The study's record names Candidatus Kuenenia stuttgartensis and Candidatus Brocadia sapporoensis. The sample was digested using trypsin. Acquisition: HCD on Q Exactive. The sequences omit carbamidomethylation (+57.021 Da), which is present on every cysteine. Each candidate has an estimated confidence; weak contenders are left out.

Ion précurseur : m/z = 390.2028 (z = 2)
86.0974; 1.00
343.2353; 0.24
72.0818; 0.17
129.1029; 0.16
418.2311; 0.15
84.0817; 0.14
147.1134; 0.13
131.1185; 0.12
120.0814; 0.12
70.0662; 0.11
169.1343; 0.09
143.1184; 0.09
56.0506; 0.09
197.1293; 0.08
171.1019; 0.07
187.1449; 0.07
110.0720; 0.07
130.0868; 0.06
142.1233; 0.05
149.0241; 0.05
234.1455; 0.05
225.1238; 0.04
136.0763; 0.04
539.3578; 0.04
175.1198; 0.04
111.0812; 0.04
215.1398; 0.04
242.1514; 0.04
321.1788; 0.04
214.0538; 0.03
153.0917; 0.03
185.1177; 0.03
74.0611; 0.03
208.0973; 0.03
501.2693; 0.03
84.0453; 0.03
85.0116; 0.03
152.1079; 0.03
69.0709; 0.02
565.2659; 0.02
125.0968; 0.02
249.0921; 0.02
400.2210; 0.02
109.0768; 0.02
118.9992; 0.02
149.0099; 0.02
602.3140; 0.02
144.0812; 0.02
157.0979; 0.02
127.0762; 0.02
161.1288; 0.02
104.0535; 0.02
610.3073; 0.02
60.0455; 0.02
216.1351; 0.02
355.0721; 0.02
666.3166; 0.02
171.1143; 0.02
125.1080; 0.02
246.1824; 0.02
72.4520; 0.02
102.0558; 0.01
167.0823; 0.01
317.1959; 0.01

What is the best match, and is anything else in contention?
1) LTM[+15.9949]PSSK, 0.99

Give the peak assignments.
{"y1 +K": 147.1134, "y2 +S": 234.1455, "y3 +S": 321.1788, "y4 +P": 418.2311, "y5 +M[+15.9949]": 565.2659, "y6 +T": 666.3166, "b2 +LT": 215.1398, "y1-H2O": 129.1029, "y1-NH3": 130.0868, "y2-H2O": 216.1351, "y4-H2O": 400.2210, "y5-CH4SO": 501.2693, "y6-CH4SO": 602.3140, "b2-H2O": 197.1293, "a2": 187.1449, "int(TM[+15.9949])": 249.0921, "Imm-S": 60.0455, "Imm-P": 70.0662, "Imm-T": 74.0611, "Imm-K-NH3": 84.0817, "Imm-L/I": 86.0974, "Imm-M": 104.0535}

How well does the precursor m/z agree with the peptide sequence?
By calculation the m/z is 390.2020, which means an error of +2.0 ppm.

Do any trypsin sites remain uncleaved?
No site was missed.